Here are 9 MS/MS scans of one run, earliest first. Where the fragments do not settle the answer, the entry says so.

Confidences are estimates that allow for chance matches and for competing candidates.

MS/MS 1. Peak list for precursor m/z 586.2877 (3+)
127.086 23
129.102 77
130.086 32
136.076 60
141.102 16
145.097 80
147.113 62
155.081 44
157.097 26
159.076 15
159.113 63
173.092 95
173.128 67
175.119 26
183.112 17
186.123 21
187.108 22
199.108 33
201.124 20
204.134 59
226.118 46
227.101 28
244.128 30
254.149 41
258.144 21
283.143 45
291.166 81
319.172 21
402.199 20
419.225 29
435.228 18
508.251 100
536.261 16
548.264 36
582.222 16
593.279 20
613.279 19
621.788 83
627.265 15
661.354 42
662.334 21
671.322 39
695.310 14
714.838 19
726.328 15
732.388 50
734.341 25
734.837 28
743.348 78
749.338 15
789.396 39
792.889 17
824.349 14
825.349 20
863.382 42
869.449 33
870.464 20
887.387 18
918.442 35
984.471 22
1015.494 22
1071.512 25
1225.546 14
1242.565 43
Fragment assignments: 147.11 = y1+ +K, 204.13 = y2+ +G, 291.17 = y3+ +S, 419.23 = y4+ +Q, 548.26 = y5+ +E, 661.35 = y6+ +L, 732.39 = y7+ +A, 869.45 = y8+ +H, 435.23 = y8++, 984.47 = y9+ +D, 1071.51 = y10+ +S, 536.26 = y10++, 593.28 = y11++ +N, 1242.57 = y12+ +G, 621.79 = y12++, 671.32 = y13++ +V, 714.84 = y14++ +S, 743.35 = y15++ +G, 792.89 = y16++ +V, 173.09 = b2+ +AT, 129.10 = y1-H2O+, 130.09 = y1-NH3+, 186.12 = y2-H2O+, 187.11 = y2-NH3+, 402.20 = y4-NH3+, 1225.55 = y12-NH3+, 613.28 = y12-NH3++, 734.34 = y15-H2O++, 734.84 = y15-NH3++, 155.08 = b2-H2O+, 254.15 = b3-H2O+, 145.10 = a2+, 157.10 = VG internal, 173.13 = TV-CO internal, 183.11 = TV-H2O internal, 201.12 = TV internal, 226.12 = VGS-H2O internal, 244.13 = VGS internal, 258.14 = TVG internal
First choice: ATVGSVGNSDHALEQSGK (0.99)
Theoretical neutral mass: 1755.8388 Da; Share of listed intensity explained: 67%

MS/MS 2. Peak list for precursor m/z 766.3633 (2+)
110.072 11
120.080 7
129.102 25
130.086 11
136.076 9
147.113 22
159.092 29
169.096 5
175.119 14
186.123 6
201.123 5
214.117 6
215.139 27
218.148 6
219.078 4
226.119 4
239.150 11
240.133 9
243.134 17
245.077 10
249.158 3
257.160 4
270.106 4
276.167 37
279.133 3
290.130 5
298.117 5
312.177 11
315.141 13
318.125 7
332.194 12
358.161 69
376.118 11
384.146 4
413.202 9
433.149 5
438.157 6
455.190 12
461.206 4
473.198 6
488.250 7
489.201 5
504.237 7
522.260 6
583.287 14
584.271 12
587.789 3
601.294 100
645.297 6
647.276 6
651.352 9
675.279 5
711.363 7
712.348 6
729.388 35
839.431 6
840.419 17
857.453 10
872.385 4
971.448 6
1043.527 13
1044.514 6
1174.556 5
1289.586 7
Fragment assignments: 147.11 = y1+ +K, 218.15 = y2+ +A, 332.19 = y3+ +N, 504.24 = y5+ +GD, 601.29 = y6+ +P, 729.39 = y7+ +K, 857.45 = y8+ +Q, 1043.53 = y9+ +W, 522.26 = y9++, 1174.56 = y10+ +M, 587.79 = y10++, 1289.59 = y11+ +D, 645.30 = y11++, 243.13 = b2+ +IE, 358.16 = b3+ +D, 489.20 = b4+ +M, 675.28 = b5+ +W, 129.10 = y1-H2O+, 130.09 = y1-NH3+, 201.12 = y2-NH3+, 583.29 = y6-H2O+, 584.27 = y6-NH3+, 839.43 = y8-H2O+, 840.42 = y8-NH3+, 215.14 = a2+, 461.21 = a4+, 245.08 = ED internal, 257.16 = QK internal, 270.11 = PGD internal, 290.13 = MW-CO internal, 318.13 = MW internal, 376.12 = EDM internal, 455.19 = PGDNA internal, 159.09 = immonium W
First choice: IEDMWQKPGDNAK (0.65); or LEDMWQKPGDNAK (0.35)

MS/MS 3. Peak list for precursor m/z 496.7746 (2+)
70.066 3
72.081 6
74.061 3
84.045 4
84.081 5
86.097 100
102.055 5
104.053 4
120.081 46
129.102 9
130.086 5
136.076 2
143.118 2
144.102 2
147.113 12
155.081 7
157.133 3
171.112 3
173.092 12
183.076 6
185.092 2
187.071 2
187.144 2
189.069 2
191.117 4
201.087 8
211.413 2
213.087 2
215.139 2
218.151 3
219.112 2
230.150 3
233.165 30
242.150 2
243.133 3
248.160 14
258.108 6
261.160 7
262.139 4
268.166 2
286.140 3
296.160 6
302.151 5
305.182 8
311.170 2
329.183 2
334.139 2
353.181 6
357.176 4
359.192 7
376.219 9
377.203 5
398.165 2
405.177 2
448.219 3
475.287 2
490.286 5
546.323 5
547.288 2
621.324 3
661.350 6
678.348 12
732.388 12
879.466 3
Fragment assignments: 147.11 = y1+ +K, 218.15 = y2+ +A, 305.18 = y3+ +S, 376.22 = y4+ +A, 475.29 = y5+ +V, 546.32 = y6+ +A, 661.35 = y7+ +D, 732.39 = y8+ +A, 261.16 = b2+ +LF, 129.10 = y1-H2O+, 130.09 = y1-NH3+, 359.19 = y4-NH3+, 233.17 = a2+, 143.12 = AV-CO internal, 171.11 = AV internal, 187.07 = AD internal, 191.12 = FA-CO internal, 219.11 = FA internal, 242.15 = AVA internal, 258.11 = ADA internal, 286.14 = DAV internal, 329.18 = AVAS internal, 334.14 = FAD internal, 357.18 = ADAV internal, 405.18 = FADA internal, 72.08 = immonium V, 84.08 = immonium K-NH3, 86.10 = immonium L/I, 120.08 = immonium F
First choice: LFADAVASAK (0.99)
Theoretical neutral mass: 991.5338 Da; Share of listed intensity explained: 67%

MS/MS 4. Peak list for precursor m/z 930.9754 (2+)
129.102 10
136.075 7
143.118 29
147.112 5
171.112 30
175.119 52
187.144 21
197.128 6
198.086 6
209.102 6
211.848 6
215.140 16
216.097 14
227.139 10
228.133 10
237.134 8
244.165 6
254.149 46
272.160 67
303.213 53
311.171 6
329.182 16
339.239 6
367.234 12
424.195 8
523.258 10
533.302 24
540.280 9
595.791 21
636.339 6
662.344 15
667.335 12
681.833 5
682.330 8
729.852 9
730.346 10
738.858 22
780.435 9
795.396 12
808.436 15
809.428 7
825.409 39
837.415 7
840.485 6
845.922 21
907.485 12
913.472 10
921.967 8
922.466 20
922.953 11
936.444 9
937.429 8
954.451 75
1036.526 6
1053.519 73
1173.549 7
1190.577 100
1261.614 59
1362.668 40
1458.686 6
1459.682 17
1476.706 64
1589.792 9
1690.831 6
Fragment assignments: 175.12 = y1+ +R, 303.21 = y2+ +K, 533.30 = y4+ +TE, 662.34 = y5+ +E, 825.41 = y6+ +Y, 954.45 = y7+ +E, 1362.67 = y11+, 681.83 = y11++, 1476.71 = y12+ +N, 738.86 = y12++, 1589.79 = y13+ +I, 795.40 = y13++, 1690.83 = y14+ +T, 845.92 = y14++, 171.11 = b2+ +GI, 272.16 = b3+ +T, 936.44 = y7-H2O+, 937.43 = y7-NH3+, 1458.69 = y12-H2O+, 1459.68 = y12-NH3+, 729.85 = y12-H2O++, 730.35 = y12-NH3++, 837.42 = y14-NH3++, 254.15 = b3-H2O+, 367.23 = b4-H2O+, 143.12 = a2+, 244.17 = a3+, 921.97 = precursor-H2O++, 922.47 = precursor-NH3++, 187.14 = IT-CO internal, 197.13 = IT-H2O internal, 209.10 = AH internal, 215.14 = IT internal, 228.13 = IN internal, 311.17 = TIN-H2O internal, 329.18 = TIN internal, 136.08 = immonium Y, 682.33 = y11++ isotope
First choice: GITINSAHIEYETEKR (0.99)
Theoretical neutral mass: 1859.9377 Da; Share of listed intensity explained: 65%

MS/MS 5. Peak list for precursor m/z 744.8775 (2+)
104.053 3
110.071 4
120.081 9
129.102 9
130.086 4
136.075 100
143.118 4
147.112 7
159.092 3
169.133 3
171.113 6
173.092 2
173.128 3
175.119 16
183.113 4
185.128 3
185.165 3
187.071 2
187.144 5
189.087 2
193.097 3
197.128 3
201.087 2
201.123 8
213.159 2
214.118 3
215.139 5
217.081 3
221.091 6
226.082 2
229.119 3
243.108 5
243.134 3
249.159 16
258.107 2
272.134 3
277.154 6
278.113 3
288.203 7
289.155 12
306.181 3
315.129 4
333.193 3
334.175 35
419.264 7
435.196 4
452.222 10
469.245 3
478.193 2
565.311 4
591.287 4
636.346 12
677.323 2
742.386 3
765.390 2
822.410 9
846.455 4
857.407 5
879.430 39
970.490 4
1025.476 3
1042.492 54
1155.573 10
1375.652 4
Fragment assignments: 175.12 = y1+ +R, 452.22 = y3+ +YN, 565.31 = y4+ +I, 636.35 = y5+ +A, 765.39 = y6+ +E, 822.41 = y7+ +G, 879.43 = y8+ +G, 1042.49 = y9+ +Y, 1155.57 = y10+ +I, 1375.65 = y12+ +GY, 171.11 = b2+ +IG, 334.18 = b3+ +Y, 272.13 = y2-NH3+, 435.20 = y3-NH3+, 1025.48 = y9-NH3+, 143.12 = a2+, 306.18 = a3+, 173.09 = EA-CO internal, 185.13 = AI internal, 187.07 = GE internal, 193.10 = GY-CO internal, 201.09 = EA internal, 221.09 = GY internal, 249.16 = YI-CO internal, 258.11 = GEA internal, 277.15 = YI internal, 278.11 = YN internal, 315.13 = GGEA internal, 136.08 = immonium Y
First choice: IGYIYGGEAIYNR (0.99)
Theoretical neutral mass: 1487.7409 Da; Share of listed intensity explained: 71%

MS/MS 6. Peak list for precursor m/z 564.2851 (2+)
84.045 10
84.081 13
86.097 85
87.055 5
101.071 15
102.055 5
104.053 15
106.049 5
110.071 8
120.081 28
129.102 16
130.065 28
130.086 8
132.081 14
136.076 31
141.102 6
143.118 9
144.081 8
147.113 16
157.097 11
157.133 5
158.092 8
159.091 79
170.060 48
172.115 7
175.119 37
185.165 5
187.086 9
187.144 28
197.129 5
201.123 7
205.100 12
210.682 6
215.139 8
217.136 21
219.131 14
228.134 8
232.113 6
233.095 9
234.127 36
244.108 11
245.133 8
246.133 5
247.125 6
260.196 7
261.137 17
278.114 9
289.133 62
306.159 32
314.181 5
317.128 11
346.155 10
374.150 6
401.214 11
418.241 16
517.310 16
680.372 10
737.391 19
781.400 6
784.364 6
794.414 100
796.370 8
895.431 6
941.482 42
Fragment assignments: 175.12 = y1+ +R, 418.24 = y4+ +SGV, 517.31 = y5+ +V, 680.37 = y6+ +Y, 737.39 = y7+ +G, 794.41 = y8+ +G, 941.48 = y9+ +F, 158.09 = y1-NH3+, 314.18 = y3-NH3+, 401.21 = y4-NH3+, 306.16 = a2+, 278.11 = GGY internal, 120.08 = immonium F, 136.08 = immonium Y, 159.09 = immonium W
First choice: WFGGYVSGVR (0.99)
Theoretical neutral mass: 1126.5560 Da; Share of listed intensity explained: 40%

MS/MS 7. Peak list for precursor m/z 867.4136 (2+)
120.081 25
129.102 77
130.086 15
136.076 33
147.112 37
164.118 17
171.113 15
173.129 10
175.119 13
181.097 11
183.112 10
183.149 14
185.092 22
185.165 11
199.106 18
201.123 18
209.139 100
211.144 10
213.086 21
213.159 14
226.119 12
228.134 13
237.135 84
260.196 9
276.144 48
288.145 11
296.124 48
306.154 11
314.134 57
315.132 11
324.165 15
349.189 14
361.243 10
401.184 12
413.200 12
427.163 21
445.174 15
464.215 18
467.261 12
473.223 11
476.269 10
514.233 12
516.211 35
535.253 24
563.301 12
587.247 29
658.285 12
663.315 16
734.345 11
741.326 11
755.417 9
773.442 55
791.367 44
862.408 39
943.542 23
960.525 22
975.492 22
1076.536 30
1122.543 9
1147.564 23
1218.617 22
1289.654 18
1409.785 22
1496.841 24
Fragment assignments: 147.11 = y1+ +K, 349.19 = y3+ +AM, 464.22 = y4+ +D, 535.25 = y5+ +A, 663.32 = y6+ +Q, 734.35 = y7+ +A, 791.37 = y8+ +G, 862.41 = y9+ +A, 975.49 = y10+ +L, 1076.54 = y11+ +T, 1147.56 = y12+ +A, 1218.62 = y13+ +A, 1289.65 = y14+ +A, 213.09 = b2+ +DP, 314.13 = b3+ +T, 445.17 = b4+ +M, 516.21 = b5+ +A, 587.25 = b6+ +A, 658.29 = b7+ +A, 129.10 = y1-H2O+, 130.09 = y1-NH3+, 296.12 = b3-H2O+, 427.16 = b4-H2O+, 741.33 = b8-H2O+, 185.09 = a2+, 171.11 = PT-CO internal, 181.10 = PT-H2O internal, 199.11 = PT internal, 401.18 = PTMA internal
First choice: DPTMAAATLAGAQADAMK (0.99)
Theoretical neutral mass: 1732.8124 Da; Share of listed intensity explained: 50%

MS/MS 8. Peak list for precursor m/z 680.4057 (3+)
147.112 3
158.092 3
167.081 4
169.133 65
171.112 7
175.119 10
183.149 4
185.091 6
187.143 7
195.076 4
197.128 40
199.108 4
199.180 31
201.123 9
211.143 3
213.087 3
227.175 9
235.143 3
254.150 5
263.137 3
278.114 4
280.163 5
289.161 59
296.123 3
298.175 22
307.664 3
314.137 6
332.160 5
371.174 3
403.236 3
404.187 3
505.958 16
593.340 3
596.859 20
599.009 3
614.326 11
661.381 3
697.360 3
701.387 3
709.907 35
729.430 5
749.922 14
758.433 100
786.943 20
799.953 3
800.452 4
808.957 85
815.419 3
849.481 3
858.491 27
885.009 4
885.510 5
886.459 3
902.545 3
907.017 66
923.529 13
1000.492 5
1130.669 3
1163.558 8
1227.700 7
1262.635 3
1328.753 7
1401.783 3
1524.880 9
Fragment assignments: 175.12 = y1+ +R, 289.16 = y3+ +GG, 404.19 = y4+ +D, 614.33 = y6+ +PL, 307.66 = y6++, 923.53 = y9+ +PLV, 596.86 = y11++ +LR, 661.38 = y12++ +E, 709.91 = y13++ +P, 758.43 = y14++ +P, 808.96 = y15++ +T, 858.49 = y16++ +V, 907.02 = y17++ +P, 227.18 = b2+ +II, 158.09 = y1-NH3+, 1401.78 = y13-NH3+, 701.39 = y13-NH3++, 749.92 = y14-NH3++, 799.95 = y15-H2O++, 849.48 = y16-H2O++, 199.18 = a2+, 169.13 = PV-CO internal, 171.11 = TP-CO internal, 183.15 = IP-CO internal, 197.13 = PV internal, 199.11 = TP internal, 201.12 = VT internal, 211.14 = IP internal, 280.16 = PVT-H2O internal, 298.18 = PVT internal, 593.34 = PPELR internal, 800.45 = y15-H2O++ isotope
First choice: IIPVTPPELRPLVPLDGGR (0.99)
Theoretical neutral mass: 2038.1939 Da; Share of listed intensity explained: 80%

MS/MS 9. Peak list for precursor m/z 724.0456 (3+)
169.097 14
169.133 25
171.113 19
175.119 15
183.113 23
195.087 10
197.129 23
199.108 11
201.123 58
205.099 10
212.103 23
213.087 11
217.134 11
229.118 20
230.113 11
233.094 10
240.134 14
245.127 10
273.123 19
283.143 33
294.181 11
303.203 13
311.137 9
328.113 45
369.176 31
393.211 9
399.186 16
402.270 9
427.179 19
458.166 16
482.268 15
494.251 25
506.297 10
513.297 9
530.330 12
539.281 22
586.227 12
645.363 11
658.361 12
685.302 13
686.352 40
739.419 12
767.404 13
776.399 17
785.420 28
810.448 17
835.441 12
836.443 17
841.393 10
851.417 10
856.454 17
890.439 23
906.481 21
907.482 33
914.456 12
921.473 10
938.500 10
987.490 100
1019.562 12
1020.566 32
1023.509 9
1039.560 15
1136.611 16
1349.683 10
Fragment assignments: 303.20 = y3+ +GVK, 402.27 = y4+ +V, 530.33 = y5+ +Q, 645.36 = y6+ +D, 776.40 = y7+ +M, 890.44 = y8+ +N, 987.49 = y9+ +P, 494.25 = y9++, 229.12 = b2+ +EV, 767.40 = b8+, 914.46 = b9+ +F, 513.30 = y5-NH3+, 201.12 = a2+, 240.13 = PAA internal, 369.18 = PAAE internal, 539.28 = PAAELG internal, 586.23 = PNMDQ internal, 685.30 = PNMDQV internal
First choice: EVPAAELGFVAVPNMDQVGVK (0.99)
Theoretical neutral mass: 2169.1140 Da; Share of listed intensity explained: 35%

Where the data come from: The proteins were cleaved with trypsin. Run on Q Exactive HF.